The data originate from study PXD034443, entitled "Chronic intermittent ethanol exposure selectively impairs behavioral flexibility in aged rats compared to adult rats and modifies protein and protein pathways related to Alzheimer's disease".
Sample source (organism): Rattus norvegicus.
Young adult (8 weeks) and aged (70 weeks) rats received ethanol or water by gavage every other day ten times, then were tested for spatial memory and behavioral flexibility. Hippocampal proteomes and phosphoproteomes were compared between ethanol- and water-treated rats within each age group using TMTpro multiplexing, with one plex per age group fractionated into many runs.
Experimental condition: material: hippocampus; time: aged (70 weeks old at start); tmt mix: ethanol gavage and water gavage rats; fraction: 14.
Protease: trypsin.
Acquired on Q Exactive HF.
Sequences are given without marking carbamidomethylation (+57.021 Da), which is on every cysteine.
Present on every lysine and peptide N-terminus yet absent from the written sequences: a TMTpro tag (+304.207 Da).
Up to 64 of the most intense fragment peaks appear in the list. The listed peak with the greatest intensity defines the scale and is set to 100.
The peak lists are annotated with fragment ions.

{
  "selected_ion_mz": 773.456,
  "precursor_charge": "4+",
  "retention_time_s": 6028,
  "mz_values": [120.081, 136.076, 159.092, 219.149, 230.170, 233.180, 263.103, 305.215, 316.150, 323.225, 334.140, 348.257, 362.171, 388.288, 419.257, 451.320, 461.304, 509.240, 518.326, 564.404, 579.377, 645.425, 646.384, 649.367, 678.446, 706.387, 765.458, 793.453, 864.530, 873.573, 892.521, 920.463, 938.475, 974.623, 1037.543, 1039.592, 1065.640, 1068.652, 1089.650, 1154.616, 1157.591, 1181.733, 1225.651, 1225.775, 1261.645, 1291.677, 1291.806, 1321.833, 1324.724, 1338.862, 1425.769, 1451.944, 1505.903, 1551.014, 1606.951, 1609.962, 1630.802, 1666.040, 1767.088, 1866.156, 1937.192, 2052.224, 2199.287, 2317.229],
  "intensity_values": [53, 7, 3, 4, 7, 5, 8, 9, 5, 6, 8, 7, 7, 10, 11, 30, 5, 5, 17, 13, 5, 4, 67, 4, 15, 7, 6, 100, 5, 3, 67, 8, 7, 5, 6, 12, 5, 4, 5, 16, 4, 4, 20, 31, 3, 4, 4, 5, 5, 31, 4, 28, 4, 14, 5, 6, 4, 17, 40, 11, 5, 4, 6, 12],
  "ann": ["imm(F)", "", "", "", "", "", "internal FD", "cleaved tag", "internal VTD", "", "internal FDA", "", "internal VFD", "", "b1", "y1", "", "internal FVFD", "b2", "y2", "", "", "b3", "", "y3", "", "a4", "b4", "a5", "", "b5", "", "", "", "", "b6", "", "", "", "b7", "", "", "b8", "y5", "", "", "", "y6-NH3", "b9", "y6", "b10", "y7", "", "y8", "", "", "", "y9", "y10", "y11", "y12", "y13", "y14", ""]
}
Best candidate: NVQFVFDAVTDVIIKN[+0.9840]NLK
Assignment confidence: strong
Modifications: deamidation on N16
Theoretical neutral mass: 3089.7947 Da
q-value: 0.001
Neutral mass: 3089.795 Da